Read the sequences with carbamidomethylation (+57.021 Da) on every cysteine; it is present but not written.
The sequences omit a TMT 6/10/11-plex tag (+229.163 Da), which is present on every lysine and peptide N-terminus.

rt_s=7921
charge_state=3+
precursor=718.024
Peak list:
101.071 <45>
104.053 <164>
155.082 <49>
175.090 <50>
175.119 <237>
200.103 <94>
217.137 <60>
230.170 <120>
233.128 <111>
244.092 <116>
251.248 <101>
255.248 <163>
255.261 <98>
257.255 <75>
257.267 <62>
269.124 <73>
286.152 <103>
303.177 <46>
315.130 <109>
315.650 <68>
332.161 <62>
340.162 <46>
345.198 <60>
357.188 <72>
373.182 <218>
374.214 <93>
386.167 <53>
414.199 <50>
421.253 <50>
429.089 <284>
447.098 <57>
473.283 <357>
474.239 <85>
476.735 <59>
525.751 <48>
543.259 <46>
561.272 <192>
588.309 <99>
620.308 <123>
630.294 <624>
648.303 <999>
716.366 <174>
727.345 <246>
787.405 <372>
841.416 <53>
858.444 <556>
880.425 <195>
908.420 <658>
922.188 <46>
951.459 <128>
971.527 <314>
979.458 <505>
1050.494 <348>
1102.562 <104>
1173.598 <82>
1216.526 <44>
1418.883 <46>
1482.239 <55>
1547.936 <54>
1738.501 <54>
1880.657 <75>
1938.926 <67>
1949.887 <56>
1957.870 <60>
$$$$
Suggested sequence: DESSPYAAMLAAQDVAQR - very high
Modified residues: only the fixed ones | Chemical formula: C88[13C]4H147N24[15N]O32S | From protein: Small ribosomal subunit protein uS11 (A0A3Q2DBU5) | Species: Cyprinodon variegatus | Order not shown by the fragments: P5-Y6
Fragment annotation:
* 101.071 = imm Q
* 104.053 = imm M
* 175.119 = y(1)
* 200.103 = internal AQ
* 230.170 = whole tag
* 244.092 = internal QD
* 286.152 = y(2)-NH3
* 303.177 = y(2)
* 315.130 = internal AQD
* 332.161 = internal PYA
* 345.198 = b(1)
* 357.188 = y(3)-NH3
* 374.214 = y(3)
* 386.167 = internal AAQD
* 414.199 = internal AQDV
* 473.283 = y(4)
* 474.239 = b(2)
* 543.259 = b(3)-H2O
* 561.272 = b(3)
* 588.309 = y(5)
* 620.308 = a(4)
* 630.294 = b(4)-H2O
* 648.303 = b(4)
* 716.366 = y(6)
* 727.345 = b(5)-H2O
* 787.405 = y(7)
* 841.416 = y(8)-NH3
* 858.444 = y(8)
* 880.425 = a(6)
* 908.420 = b(6)
* 951.459 = a(7)
* 971.527 = y(9)
* 979.458 = b(7)
* 1050.494 = b(8)
* 1102.562 = y(10)
* 1173.598 = y(11)

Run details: The sample was prepared from Cyprinodon variegatus. Sample details: run type: fraction series; material: liver; sex: male; TMT mix: 5 ethinyl estradiol 100 ng/L pools and 5 solvent control (DMSO) pools; time: 7 days exposure. The proteins underwent trypsin digestion. Measurements were performed with LTQ Orbitrap Elite as the instrument.